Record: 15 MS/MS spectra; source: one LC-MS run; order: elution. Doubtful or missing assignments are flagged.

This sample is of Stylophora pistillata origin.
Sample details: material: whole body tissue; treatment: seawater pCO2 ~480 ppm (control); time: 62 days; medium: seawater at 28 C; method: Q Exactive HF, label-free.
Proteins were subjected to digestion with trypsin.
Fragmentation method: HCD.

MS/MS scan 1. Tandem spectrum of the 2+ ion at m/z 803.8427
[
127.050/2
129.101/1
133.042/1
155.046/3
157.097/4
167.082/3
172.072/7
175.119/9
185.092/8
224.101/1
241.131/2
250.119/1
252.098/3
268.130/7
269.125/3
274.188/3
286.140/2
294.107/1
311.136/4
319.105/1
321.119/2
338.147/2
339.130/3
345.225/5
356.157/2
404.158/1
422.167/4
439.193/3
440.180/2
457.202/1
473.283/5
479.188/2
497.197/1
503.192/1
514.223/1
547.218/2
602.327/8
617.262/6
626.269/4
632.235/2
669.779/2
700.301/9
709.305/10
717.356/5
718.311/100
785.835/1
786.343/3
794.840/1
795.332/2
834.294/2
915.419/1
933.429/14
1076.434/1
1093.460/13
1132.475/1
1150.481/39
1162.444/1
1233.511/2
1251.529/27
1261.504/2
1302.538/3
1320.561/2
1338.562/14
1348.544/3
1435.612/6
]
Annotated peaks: none
Ranking: not identified

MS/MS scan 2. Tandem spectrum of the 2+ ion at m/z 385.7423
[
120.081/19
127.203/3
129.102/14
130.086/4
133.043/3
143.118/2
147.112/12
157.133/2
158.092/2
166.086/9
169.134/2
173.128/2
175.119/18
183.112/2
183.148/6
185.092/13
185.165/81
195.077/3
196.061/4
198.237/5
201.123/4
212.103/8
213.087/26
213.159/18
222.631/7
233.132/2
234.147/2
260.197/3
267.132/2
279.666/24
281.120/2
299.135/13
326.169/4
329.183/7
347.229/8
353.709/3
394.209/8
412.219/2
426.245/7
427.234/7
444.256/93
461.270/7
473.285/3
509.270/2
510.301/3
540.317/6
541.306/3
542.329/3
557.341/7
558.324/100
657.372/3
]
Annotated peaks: y1-H2O at 129.102 | y1-NH3 at 130.086 | y1 at 147.112 | internal-SL-CO at 173.128 | internal-SL-H2O at 183.112 | a2 at 185.165 | internal-SL at 201.123 | internal-PN at 212.103 | b2 at 213.159 | y2 at 260.197 | y5²⁺ at 279.666 | internal-PNS at 299.135 | y3 at 347.229 | internal-PNSL at 412.219 | y4 at 461.270 | y5-H2O at 540.317 | y5 at 558.324
Ranking:
1) LVPNSLK: 0.85
2) anything else: 0.15
PTMs: none
Calculated mass: 769.4698 Da
Precursor mass error: +0.3 ppm
From protein: Anoctamin (Ano10, A0A2B4RBU8)
Residues: 55-61
Taxon: Stylophora pistillata

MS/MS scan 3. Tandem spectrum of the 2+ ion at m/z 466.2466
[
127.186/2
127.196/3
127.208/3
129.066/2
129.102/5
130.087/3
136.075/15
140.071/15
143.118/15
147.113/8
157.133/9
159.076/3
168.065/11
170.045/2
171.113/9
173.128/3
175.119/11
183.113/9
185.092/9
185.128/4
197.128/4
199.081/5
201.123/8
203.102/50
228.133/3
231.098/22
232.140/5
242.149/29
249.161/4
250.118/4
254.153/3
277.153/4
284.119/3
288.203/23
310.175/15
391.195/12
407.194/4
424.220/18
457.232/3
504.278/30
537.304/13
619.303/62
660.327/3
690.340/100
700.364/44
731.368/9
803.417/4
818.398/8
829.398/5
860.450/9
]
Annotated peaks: b2 at 129.066 | internal-GL-CO at 143.118 | internal-LA-CO at 157.133 | internal-GL at 171.113 | y1 at 175.119 | internal-LA at 185.128 | b3 at 242.149 | y2 at 288.203 | y4 at 504.278 | y5 at 619.303 | y6 at 690.340 | y7 at 803.417 | y8 at 860.450
Ranking:
1) AGLADSEIR: 0.98
PTMs: none
Calculated mass: 930.4771 Da
Precursor mass error: +1.7 ppm
From protein: Transporter (Slc6a5, A0A2B4SG87)
Residues: 17-25
Taxon: Stylophora pistillata

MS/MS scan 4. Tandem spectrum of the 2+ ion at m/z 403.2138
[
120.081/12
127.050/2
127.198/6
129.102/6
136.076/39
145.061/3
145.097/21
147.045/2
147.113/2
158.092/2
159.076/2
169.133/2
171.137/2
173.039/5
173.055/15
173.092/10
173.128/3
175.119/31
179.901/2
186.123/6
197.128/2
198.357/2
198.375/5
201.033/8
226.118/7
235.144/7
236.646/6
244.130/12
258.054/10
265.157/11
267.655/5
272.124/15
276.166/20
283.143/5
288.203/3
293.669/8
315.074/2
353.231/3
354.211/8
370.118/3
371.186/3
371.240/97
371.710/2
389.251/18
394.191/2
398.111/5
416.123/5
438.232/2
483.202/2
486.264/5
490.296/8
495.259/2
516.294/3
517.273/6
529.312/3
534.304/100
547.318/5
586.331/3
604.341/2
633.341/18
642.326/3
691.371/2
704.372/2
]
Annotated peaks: none
Ranking: no peptide assigned

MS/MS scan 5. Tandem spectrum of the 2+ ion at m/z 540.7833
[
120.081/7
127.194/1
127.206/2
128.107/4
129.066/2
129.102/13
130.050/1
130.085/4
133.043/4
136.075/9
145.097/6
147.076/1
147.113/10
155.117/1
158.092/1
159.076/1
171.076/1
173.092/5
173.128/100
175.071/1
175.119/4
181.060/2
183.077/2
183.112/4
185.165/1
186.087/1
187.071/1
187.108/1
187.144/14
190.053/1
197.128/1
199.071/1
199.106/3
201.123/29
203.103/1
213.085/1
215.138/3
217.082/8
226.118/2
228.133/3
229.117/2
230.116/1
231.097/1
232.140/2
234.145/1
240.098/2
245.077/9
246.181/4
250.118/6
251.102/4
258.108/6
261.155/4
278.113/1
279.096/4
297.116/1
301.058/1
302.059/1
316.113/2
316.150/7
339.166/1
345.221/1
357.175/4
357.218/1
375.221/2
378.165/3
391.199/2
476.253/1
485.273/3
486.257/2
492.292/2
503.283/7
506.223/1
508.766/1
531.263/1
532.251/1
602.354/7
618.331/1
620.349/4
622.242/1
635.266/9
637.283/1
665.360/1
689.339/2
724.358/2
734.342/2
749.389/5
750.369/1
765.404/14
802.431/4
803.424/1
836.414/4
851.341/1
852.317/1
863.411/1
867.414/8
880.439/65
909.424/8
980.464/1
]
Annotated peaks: y1-H2O at 129.102 | y1-NH3 at 130.085 | Imm-Y at 136.075 | y1 at 147.113 | a2 at 173.128 | b2-H2O at 183.112 | b2 at 201.123 | internal-VQ at 228.133 | internal-EV at 229.117 | internal-QE-H2O at 240.098 | y2 at 246.181 | internal-DY-CO at 251.102 | internal-QE at 258.108 | internal-DY at 279.096 | b3 at 316.150 | internal-VQE-H2O at 339.166 | internal-VQE at 357.175 | y3 at 375.221 | internal-VDY at 378.165 | internal-YVQ at 391.199 | y4-H2O at 485.273 | y4-NH3 at 486.257 | y4 at 503.283 | internal-DYVQ at 506.223 | y5 at 602.354 | y7-NH3 at 863.411 | y7 at 880.439
Ranking:
1) TVDYVQEVK: 0.98
PTMs: none
Calculated mass: 1079.5499 Da
Precursor mass error: +2.0 ppm
From protein: Synaptic vesicle membrane protein VAT-1-like (vat1, A0A2B4SSC5)
Residues: 254-262
Taxon: Stylophora pistillata

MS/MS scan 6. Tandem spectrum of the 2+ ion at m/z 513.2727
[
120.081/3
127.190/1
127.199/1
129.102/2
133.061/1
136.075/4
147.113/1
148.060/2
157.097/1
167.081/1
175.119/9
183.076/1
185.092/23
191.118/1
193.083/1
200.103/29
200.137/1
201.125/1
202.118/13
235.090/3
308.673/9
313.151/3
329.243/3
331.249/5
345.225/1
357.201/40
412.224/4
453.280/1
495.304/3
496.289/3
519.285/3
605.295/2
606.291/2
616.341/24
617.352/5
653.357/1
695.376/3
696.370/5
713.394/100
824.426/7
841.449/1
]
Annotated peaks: a2 at 157.097 | b2-H2O at 167.081 | y1 at 175.119 | b2 at 185.092 | internal-AQ at 200.103 | y6²⁺ at 308.673 | b3 at 313.151 | y3 at 345.225 | y7²⁺ at 357.201 | y8-H2O²⁺ at 412.224 | y5 at 519.285 | y6 at 616.341 | y7-NH3 at 696.370 | y7 at 713.394 | y8-NH3 at 824.426 | y8 at 841.449
Ranking:
1) [Acetyl]-AAQPPSSAVR: 0.95
PTMs: acetylation on the N-terminus
Calculated mass: 1024.5302 Da
Precursor mass error: +0.7 ppm
From protein: Ubiquitin-conjugating enzyme E2 R2 (UBE2R2, A0A2B4RYU7)
Residues: 2-11
Taxon: Stylophora pistillata

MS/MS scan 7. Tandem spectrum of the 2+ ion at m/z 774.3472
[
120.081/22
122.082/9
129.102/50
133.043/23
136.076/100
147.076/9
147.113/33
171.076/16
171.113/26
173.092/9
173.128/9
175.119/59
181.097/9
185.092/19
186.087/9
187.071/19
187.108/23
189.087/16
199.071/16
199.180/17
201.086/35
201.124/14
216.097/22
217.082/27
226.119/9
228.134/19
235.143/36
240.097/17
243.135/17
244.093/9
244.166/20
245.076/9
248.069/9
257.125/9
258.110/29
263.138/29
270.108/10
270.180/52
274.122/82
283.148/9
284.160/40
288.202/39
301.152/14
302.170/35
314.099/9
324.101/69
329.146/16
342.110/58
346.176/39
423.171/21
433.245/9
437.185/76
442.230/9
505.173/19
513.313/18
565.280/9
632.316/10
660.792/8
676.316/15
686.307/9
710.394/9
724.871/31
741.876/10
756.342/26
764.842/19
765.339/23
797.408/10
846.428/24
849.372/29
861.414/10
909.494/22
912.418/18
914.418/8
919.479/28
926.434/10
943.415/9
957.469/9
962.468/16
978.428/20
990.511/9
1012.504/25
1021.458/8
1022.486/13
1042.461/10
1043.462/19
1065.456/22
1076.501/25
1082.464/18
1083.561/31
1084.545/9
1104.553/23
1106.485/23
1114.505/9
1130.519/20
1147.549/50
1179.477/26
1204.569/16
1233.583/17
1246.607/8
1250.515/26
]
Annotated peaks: none
Ranking: unassigned

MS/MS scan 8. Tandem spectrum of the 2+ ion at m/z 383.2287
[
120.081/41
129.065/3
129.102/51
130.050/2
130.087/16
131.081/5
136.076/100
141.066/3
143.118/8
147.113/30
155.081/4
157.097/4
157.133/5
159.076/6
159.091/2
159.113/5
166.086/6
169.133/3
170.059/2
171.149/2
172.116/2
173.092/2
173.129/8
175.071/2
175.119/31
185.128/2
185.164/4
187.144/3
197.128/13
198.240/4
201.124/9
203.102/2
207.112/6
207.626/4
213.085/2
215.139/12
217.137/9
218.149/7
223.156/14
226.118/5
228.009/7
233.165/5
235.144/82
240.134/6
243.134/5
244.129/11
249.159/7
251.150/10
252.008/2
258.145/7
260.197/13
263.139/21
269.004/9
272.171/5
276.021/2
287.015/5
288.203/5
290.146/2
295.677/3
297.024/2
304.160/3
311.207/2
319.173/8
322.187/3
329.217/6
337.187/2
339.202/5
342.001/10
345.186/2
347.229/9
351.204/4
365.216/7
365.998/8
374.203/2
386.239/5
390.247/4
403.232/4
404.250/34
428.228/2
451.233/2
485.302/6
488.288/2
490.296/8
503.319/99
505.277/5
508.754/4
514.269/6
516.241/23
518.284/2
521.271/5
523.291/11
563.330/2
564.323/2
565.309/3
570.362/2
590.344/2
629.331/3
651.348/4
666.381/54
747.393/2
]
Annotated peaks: y1-H2O at 129.102 | y1-NH3 at 130.087 | Imm-Y at 136.076 | y1 at 147.113 | internal-VG at 157.097 | internal-SL-CO at 173.129 | internal-SL at 201.124 | internal-VGS-H2O at 226.118 | a2 at 235.144 | internal-GSL-H2O at 240.134 | internal-VGS at 244.129 | internal-GSL at 258.145 | y2 at 260.197 | b2 at 263.139 | y3-H2O at 329.217 | y3 at 347.229 | y4-H2O at 386.239 | y4 at 404.250 | y5 at 503.319 | y6 at 666.381
Ranking:
1) VYVGSLK: 0.95
PTMs: none
Calculated mass: 764.4432 Da
Precursor mass error: -0.5 ppm
From protein: Putative RNA-binding protein 3 (Rbm3, A0A2B4SYC8)
Residues: 10-16
Taxon: Stylophora pistillata

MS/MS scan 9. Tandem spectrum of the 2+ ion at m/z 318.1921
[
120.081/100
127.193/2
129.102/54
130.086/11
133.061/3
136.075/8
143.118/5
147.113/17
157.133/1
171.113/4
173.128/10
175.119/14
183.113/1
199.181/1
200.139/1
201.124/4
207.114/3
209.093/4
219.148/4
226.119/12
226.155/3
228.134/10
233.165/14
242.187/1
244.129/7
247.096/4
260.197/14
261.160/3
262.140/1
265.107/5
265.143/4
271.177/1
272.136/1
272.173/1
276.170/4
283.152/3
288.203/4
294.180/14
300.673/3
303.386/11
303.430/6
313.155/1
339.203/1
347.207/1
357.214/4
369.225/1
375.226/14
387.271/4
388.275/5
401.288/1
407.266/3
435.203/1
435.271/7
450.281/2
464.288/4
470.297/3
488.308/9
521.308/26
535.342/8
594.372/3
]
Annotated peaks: none
Ranking: no confident match

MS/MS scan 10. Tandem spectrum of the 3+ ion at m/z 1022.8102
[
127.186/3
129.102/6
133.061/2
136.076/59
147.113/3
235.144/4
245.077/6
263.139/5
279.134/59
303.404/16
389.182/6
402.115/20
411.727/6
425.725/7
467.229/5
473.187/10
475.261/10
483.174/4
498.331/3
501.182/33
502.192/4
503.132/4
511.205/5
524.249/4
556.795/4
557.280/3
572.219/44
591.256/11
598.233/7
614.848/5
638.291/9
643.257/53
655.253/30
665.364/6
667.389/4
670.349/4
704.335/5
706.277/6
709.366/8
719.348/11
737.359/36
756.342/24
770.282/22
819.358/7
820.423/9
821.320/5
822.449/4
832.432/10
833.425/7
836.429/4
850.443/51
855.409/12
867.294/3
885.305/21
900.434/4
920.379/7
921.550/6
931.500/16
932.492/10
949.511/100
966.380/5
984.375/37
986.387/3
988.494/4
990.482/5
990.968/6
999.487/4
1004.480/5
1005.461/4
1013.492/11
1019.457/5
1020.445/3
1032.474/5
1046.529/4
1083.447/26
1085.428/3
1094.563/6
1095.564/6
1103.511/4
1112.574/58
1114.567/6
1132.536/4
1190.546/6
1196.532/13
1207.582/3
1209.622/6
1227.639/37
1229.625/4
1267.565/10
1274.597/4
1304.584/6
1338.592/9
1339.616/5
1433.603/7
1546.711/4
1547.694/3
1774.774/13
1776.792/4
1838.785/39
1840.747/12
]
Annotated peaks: none
Ranking: no confident match

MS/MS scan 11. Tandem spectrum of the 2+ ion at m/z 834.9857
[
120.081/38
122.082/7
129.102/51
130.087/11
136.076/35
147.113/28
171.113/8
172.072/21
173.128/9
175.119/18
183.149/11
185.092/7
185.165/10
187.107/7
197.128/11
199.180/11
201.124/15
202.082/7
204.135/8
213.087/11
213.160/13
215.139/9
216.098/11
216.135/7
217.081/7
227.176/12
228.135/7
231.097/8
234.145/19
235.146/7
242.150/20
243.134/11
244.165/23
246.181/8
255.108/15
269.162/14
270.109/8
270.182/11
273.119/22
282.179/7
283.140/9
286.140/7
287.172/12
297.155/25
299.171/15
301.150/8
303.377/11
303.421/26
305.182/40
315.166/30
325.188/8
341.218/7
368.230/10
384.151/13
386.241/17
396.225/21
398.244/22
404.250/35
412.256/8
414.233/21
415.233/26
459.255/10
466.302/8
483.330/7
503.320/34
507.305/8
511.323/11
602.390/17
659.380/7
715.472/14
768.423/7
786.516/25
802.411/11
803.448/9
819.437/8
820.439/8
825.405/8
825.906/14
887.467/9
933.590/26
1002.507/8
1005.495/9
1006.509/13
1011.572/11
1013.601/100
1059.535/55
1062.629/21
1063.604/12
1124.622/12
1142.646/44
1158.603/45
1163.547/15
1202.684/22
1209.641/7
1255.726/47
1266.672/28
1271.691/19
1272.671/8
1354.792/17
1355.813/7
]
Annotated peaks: none
Ranking: unidentified
Several fragments fit a peptide of similar m/z: VGIQIVGDDLTVTNPK/2 at m/z 834.96, with y1 at 147.113 | y2 at 244.165 | b3 at 270.182 | y4 at 459.255 | b5 at 511.323 | y9 at 1002.507 | y10 at 1059.535 | y11 at 1158.603 | y12 at 1271.691

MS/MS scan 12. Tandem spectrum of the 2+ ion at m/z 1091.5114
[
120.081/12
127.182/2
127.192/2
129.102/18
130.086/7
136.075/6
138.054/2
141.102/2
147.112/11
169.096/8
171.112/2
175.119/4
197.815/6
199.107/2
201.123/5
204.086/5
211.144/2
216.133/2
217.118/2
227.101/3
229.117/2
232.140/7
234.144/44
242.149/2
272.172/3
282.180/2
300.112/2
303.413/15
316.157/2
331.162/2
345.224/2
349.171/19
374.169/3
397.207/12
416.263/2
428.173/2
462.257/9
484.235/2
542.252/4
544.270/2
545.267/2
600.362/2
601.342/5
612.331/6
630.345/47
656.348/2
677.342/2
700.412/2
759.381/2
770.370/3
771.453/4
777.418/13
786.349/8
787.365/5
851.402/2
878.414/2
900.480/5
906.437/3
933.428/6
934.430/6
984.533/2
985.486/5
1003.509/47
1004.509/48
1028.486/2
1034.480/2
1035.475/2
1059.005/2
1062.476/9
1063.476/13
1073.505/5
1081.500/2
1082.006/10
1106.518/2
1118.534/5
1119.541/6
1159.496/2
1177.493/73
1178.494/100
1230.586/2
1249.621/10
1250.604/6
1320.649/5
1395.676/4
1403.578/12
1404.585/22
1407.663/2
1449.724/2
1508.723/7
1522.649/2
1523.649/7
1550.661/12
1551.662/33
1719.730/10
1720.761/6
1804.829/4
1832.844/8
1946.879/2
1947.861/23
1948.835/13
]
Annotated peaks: none
Ranking: no reliable match

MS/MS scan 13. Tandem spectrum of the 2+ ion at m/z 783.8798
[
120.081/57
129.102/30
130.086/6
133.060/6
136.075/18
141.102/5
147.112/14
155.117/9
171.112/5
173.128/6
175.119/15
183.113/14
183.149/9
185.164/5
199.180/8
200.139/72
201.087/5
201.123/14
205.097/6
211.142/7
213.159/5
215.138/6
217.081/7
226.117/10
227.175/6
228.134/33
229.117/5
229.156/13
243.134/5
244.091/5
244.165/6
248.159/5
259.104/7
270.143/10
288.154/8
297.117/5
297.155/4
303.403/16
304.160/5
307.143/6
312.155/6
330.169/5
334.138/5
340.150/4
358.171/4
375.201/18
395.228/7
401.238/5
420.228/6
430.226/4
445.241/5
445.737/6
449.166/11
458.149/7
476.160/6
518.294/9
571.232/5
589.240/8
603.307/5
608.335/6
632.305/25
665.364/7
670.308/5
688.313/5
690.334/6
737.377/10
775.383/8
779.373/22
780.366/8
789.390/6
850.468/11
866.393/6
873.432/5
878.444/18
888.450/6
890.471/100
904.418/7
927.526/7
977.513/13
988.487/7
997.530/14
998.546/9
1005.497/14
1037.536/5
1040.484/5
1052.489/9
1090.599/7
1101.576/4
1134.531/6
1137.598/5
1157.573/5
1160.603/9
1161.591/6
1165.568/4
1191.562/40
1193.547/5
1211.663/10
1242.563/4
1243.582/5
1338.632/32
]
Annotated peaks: none
Ranking: unknown
Several fragments fit a peptide of similar m/z: NIFGEDPQFTIER/2 at m/z 783.38, with y1 at 175.119 | b2 at 228.134 | y2 at 304.160 | b3 at 375.201 | y4 at 518.294 | y5 at 665.364 | y7 at 890.471 | y8 at 1005.497 | y10 at 1191.562 | y11 at 1338.632

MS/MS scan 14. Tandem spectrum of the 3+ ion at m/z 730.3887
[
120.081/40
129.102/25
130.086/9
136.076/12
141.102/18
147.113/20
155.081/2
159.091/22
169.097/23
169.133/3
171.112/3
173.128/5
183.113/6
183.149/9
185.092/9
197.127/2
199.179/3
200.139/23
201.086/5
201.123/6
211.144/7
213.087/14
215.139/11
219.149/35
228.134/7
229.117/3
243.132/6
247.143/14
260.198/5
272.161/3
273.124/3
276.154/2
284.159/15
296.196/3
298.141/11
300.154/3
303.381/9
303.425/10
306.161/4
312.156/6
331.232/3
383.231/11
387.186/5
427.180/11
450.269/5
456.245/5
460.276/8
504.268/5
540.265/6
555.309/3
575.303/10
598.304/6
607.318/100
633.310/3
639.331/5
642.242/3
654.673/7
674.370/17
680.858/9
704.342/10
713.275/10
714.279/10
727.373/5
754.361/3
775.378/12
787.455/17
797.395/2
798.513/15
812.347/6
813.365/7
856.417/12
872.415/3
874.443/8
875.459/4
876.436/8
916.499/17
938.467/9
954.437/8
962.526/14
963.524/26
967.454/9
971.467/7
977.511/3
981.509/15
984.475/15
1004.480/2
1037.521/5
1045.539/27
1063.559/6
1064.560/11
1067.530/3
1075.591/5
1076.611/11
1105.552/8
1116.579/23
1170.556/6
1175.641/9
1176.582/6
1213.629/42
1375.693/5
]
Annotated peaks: none
Ranking: not identified

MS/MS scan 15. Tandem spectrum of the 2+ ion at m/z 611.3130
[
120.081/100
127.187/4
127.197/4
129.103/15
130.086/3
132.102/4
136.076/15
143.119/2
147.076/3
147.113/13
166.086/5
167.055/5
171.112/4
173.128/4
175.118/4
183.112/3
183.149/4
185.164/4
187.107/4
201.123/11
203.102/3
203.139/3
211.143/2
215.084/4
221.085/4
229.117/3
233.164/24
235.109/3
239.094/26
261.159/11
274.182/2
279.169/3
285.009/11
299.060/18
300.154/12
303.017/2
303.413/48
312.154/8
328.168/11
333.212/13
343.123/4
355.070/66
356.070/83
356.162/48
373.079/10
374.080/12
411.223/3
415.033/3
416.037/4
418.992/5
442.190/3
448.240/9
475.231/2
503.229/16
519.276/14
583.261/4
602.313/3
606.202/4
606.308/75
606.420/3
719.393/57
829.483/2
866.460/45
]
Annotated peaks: none
Ranking: no peptide assigned